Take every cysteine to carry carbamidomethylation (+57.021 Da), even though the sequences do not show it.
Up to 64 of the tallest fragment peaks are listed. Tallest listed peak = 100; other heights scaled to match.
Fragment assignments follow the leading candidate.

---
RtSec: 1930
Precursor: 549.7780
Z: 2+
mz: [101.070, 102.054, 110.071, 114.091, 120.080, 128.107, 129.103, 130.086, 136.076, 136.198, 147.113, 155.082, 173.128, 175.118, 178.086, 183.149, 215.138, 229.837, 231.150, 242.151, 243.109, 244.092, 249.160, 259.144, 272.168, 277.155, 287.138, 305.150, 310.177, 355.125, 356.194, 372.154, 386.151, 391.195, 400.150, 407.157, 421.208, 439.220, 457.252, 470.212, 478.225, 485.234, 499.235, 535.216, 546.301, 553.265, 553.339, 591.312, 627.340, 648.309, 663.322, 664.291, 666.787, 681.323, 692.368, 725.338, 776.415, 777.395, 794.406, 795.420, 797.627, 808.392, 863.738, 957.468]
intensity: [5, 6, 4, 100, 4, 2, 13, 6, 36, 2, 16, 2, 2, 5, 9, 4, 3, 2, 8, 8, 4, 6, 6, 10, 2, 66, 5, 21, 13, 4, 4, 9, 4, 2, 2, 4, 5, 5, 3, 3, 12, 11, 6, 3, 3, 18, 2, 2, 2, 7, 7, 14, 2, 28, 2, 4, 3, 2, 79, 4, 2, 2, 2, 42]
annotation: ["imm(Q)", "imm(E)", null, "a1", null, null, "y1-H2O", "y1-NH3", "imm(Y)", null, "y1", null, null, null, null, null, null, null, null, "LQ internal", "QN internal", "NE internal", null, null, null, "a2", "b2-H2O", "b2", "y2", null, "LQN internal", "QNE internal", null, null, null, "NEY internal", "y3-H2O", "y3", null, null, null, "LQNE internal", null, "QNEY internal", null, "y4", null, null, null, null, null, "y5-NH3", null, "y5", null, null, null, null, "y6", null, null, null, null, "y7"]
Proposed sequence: [Acetyl]-VYLQNEYK
Probability correct: 99%
Mods: acetylation on the N-terminus
Backbone bonds with an ion: 7 of 7
From protein: Leucine-rich PPR motif-containing protein, mitochondrial (LRPPRC, P42704)
Neutral mass: 1097.541 Da

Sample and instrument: Sample organism: Homo sapiens. The sample was digested using trypsin. Fragmentation technique: HCD.